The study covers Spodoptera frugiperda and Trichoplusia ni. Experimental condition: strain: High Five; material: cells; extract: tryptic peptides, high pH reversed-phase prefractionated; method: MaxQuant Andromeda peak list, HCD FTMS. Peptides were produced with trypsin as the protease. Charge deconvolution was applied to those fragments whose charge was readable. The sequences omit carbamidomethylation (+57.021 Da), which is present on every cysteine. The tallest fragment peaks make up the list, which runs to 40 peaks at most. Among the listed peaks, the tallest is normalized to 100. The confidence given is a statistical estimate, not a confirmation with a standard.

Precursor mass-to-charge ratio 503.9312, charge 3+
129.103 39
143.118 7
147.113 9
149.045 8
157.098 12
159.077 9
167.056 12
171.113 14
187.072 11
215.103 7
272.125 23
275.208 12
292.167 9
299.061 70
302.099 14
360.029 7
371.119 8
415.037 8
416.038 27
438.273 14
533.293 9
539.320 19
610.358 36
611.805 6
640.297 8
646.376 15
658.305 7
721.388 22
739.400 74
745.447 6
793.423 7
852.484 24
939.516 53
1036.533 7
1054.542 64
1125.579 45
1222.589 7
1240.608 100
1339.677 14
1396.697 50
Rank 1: LGVN[Deamidated]ADSIEATYKK
Conf.: 95%
Other candidates: none
PTMs: deamidation on N4
Chemical formula: C66H108N16O24
Precursor mass error: -0.3 ppm
Matched intensity: 80%
Bond coverage: 13 of 13
From protein: Large ribosomal subunit protein uL18 (LOC113492511, A0A7E5VBX4)
Organism: Trichoplusia ni
Precursor neutral mass: 1508.772 Da
Order not shown by the fragments: none
Fragment assignments:
129.103 39 y(1)-18
143.118 7 a(2)
147.113 9 y(1)
149.045 8 unassigned
157.098 12 internal GV
159.077 9 internal N[Deamidated]A-28
167.056 12 unassigned
171.113 14 b(2)
187.072 11 internal N[Deamidated]A
215.103 7 internal VN[Deamidated]
272.125 23 internal GVN[Deamidated]
275.208 12 y(2)
292.167 9 internal YK
299.061 70 unassigned
302.099 14 internal N[Deamidated]AD
360.029 7 unassigned
371.119 8 unassigned
415.037 8 unassigned
416.038 27 unassigned
438.273 14 y(3)
533.293 9 unassigned
539.320 19 y(4)
610.358 36 y(5)
611.805 6 y(11)-18^2
640.297 8 b(7)-18
646.376 15 unassigned
658.305 7 b(7)
721.388 22 y(6)-18
739.400 74 y(6)
745.447 6 unassigned
793.423 7 unassigned
852.484 24 y(7)
939.516 53 y(8)
1036.533 7 y(9)-18
1054.542 64 y(9)
1125.579 45 y(10)
1222.589 7 y(11)-18
1240.608 100 y(11)
1339.677 14 y(12)
1396.697 50 y(13)